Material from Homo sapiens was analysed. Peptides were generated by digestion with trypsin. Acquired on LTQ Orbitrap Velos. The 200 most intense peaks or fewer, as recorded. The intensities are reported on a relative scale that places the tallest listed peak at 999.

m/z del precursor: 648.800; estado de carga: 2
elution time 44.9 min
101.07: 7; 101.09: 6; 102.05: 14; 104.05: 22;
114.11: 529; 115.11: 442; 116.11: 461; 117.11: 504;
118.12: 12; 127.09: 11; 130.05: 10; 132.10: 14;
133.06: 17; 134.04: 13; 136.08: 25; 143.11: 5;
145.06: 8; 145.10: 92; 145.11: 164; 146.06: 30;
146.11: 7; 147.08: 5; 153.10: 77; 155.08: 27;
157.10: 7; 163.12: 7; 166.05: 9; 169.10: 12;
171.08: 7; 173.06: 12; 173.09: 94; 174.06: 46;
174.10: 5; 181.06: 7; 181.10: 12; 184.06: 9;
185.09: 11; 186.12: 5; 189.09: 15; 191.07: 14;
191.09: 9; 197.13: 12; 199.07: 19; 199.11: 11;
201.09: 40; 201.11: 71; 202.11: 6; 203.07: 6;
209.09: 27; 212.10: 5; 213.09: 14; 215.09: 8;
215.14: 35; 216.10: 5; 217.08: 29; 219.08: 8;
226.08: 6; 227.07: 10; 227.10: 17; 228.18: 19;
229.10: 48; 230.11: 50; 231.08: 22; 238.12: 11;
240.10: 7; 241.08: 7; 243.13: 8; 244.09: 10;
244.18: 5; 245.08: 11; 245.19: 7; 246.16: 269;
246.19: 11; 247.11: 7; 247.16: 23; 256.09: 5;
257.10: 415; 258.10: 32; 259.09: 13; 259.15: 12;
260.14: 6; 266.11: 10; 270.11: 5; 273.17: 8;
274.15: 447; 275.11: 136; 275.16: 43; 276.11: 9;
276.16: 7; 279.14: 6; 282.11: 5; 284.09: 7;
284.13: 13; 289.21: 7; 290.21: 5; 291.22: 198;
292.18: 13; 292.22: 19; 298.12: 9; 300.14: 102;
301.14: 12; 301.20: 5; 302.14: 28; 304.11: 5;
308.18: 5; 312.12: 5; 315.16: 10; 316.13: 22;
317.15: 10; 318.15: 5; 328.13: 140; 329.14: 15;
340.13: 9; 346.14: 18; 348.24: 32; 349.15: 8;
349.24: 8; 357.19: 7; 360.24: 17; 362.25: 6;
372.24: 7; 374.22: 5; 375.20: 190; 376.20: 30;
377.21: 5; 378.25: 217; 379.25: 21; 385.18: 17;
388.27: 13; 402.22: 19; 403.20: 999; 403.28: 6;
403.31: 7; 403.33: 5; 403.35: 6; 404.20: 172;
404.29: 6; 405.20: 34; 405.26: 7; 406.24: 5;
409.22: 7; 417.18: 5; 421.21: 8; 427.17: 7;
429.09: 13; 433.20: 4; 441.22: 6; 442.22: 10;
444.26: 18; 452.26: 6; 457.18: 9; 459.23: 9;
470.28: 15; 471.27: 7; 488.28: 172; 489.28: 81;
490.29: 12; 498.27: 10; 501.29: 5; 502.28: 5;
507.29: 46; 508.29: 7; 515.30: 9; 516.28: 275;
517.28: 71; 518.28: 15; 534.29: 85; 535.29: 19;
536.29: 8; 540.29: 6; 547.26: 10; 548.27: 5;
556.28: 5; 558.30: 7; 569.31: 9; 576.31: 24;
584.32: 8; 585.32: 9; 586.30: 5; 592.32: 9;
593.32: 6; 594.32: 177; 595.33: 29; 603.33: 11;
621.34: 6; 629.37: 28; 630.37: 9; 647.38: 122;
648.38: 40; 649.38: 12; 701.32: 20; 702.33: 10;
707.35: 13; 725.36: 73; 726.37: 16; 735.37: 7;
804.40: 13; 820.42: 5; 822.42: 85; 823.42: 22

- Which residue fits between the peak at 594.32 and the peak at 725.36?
  Peak-to-peak difference 131.04; matches methionine (M), residue mass 131.04.

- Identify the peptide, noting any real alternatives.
  [Acetyl]-MTAEPMSESK[iTRAQ4plex]
ID confidence: 99%

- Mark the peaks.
  102.05 is immonium E; 104.05 is immonium M; 114.11 is tag reporter; 115.11 is tag reporter; 116.11 is tag reporter; 117.11 is tag reporter; 118.12 is tag reporter iso1; 146.06 is a1; 155.08 is int TA-H2O; 173.09 is int TA; 174.06 is b1; 174.10 is int TA iso1; 189.09 is int SE-CO; 191.09 is int MS-CO; 199.07 is int SE-H2O; 199.11 is int EP-CO; 201.09 is int AE; 201.11 is int PM-CO; 202.11 is int PM-CO iso1; 209.09 is int EP-H2O; 217.08 is int SE; 219.08 is int MS; 227.10 is int EP; 229.10 is int PM; 247.11 is a2; 257.10 is b2-H2O; 258.10 is b2-H2O iso1; 275.11 is b2; 276.11 is b2 iso1; 284.13 is int TAE-H2O; 291.22 is y1; 292.22 is y1 iso1; 298.12 is int PMS-H2O; 302.14 is int TAE; 304.11 is int SES; 316.13 is int PMS; 328.13 is b3-H2O; 329.14 is b3-H2O iso1; 346.14 is b3; 360.24 is y2-H2O; 378.25 is y2; 379.25 is y2 iso1; 403.20 is y6-NH3²⁺; 457.18 is b4-H2O; 507.29 is y3; 508.29 is y3 iso1; 576.31 is y4-H2O; 594.32 is y4; 595.33 is y4 iso1; 707.35 is y5-H2O; 725.36 is y5; 726.37 is y5 iso1; 804.40 is y6-H2O; 822.42 is y6; 823.42 is y6 iso1

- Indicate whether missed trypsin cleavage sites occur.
  Count: 0.

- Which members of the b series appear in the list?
  b1, b2 and b3.

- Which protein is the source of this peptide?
  Transcriptional regulator ATRX (ATRX, P46100), residues 1 to 10.